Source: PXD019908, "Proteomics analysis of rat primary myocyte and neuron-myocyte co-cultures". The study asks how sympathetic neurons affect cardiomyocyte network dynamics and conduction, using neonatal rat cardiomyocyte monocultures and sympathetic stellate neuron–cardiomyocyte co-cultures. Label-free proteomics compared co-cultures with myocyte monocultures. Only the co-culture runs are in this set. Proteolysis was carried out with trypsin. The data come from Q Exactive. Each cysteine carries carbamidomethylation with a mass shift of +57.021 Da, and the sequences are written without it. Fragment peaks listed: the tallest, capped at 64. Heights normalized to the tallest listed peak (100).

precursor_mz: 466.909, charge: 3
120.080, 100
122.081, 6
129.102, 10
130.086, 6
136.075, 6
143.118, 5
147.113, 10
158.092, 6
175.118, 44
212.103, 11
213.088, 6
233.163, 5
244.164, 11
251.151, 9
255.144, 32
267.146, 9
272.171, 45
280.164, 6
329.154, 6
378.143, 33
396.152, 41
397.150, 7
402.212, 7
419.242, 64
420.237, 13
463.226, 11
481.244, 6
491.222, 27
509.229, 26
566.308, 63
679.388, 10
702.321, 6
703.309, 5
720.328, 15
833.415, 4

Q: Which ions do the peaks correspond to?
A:
- y(1) +R, 175.118
- y(2) +P, 272.171
- y(3) +F, 419.242
- y(4) +F, 566.308
- y(5) +L, 679.388
- b(3) +EEH, 396.152
- b(4) +L, 509.229
- b(6) +PN, 720.328
- b(7) +L, 833.415
- y(1)-NH3, 158.092
- y(2)-NH3, 255.144
- y(3)-NH3, 402.212
- b(3)-H2O, 378.143
- b(4)-H2O, 491.222
- b(6)-H2O, 702.321
- b(6)-NH3, 703.309
- internal PN, 212.103
- internal HL, 251.151
- imm. F, 120.080

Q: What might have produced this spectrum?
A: EEHLPNLFFPR [almost certain]